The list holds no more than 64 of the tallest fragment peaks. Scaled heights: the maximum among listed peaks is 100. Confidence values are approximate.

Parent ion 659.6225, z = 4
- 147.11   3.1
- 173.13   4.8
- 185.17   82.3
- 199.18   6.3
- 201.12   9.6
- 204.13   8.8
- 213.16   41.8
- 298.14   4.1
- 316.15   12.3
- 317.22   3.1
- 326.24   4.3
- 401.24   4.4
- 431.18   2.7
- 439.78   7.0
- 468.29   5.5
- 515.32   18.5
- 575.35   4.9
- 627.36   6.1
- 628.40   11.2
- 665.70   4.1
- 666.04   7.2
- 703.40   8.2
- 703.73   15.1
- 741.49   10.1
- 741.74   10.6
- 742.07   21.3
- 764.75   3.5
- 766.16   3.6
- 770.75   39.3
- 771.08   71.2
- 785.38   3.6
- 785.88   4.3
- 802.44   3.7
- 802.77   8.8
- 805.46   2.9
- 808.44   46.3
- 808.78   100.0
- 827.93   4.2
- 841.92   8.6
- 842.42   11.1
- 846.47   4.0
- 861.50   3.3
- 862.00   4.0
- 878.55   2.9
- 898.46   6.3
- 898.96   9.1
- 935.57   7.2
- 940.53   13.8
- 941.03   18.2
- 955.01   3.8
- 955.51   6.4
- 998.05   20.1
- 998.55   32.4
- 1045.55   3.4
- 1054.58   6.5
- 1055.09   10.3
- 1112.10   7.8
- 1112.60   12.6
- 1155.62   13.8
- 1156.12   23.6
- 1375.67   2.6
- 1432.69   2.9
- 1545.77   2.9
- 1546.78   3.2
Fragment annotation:
ion	m/z
y23(3+) M+1	808.78
a2	185.17
y22(3+) M+1	771.08
y23(3+)	808.44
b2	213.16
y22(3+)	770.75
y19(2+) M+1	998.55
y22(2+) M+1	1156.12
y21(3+) M+1	742.07
y19(2+)	998.05
y5	515.32
y18(2+) M+1	941.03
y20(3+) M+1	703.73
y18(2+)	940.53
y22(2+)	1155.62
y21(2+) M+1	1112.60
internal-ISD	316.15
y6	628.40
y21(3+)	741.74
y7	741.49
y4-NH3(2+)	201.12
y2	204.13
y20(3+)	703.40
y21(2+)	1112.10
y19(3+) M+1	666.04
y9	935.57
y8(2+)	439.78
y18(3+)	627.36
y9(2+)	468.29
y11(2+)	575.35
y4-NH3	401.24
b3	326.24
internal-ISD-H2O	298.14
y19(3+)	665.70
y16(2+) M+1	862.00
y16(2+)	861.50
y1	147.11
y3	317.22
y8	878.55
internal-SDID	431.18
Putative IDs:
1. VIISDIDGTITRSDTLGHILPTLGK | 99%
Formula: C116H199N31O38
Calculated monoisotopic mass: 2634.4592 Da
Precursor error: +0.6 ppm
Share of listed intensity explained: 85%
Backbone bonds with an ion: 16 of 24
Order not shown by the fragments: V1-I2, G8-T9, I10-D14, T15-L16, P21-T22

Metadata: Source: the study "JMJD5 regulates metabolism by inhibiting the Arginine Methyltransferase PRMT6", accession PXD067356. The study covers Homo sapiens and Mus musculus. Recorded for this sample: genotype: JMJD5 wild type. Cleavage enzyme: trypsin. Instrument: Orbitrap Fusion Lumos (fragmentation by HCD).